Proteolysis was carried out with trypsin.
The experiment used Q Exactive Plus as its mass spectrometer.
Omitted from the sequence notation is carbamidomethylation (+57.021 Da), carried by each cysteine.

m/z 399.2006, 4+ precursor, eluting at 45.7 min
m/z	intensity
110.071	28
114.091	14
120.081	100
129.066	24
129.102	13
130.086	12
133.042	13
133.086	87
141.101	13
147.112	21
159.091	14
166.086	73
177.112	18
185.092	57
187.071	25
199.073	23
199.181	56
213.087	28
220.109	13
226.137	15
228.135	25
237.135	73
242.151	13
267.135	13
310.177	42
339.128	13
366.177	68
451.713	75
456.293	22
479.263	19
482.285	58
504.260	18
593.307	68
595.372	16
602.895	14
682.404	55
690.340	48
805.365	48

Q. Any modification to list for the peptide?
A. No modifications to list.

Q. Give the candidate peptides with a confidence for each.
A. VHEINVPDWGHYK
Confidence: 0.99

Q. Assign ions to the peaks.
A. immonium H 110.071; y1-H2O 129.102; y1-NH3 130.086; y1 147.112; immonium W 159.091; int. PD-CO 185.092; int. PD 213.087; int. IN 228.135; b2 237.135; y2 310.177; b3 366.177; y7^2 451.713; b4 479.263; y4 504.260; b5 593.307; y5 690.340; y6 805.365

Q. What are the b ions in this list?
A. b2, b3, b4 and b5.

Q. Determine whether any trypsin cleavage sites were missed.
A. None were missed.

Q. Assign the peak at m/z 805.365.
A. m/z 805.365: y6, the last 6 residues (DWGHYK), charge 1+.

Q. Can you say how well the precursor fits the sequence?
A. Error in ppm: -0.2 (calculated m/z 399.2007).